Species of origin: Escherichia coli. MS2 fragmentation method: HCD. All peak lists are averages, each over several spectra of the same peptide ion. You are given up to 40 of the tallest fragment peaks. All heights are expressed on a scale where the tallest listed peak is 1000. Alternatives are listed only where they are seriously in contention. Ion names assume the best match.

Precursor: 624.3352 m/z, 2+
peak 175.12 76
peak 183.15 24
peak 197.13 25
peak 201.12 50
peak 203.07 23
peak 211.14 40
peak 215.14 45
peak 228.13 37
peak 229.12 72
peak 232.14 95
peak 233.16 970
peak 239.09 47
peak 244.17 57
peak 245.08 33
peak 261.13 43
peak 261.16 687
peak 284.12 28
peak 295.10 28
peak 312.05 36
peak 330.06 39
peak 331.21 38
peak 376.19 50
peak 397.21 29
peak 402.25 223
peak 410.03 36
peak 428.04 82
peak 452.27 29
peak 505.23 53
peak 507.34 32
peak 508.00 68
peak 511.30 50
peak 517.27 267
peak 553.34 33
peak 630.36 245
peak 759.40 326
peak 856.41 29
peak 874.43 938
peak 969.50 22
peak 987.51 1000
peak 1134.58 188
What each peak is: 175.12: y1 | 232.14: y2 | 331.21: y3 | 402.25: y4 | 517.27: y5 | 630.36: y6 | 759.40: y7 | 874.43: y8 | 987.51: y9 | 1134.58: y10 | 261.16: b2 | 856.41: y8-H2O | 969.50: y9-H2O | 233.16: a2 | 201.12: internal ID-CO | 228.13: internal AVG | 229.12: internal ID | 245.08: internal DE | 376.19: internal FID | 505.23: internal FIDE
ID: IFIDEIDAVGR - high
PTMs: none
Calculated monoisotopic mass: 1246.6558 Da
Backbone bonds with an ion: 10 of 10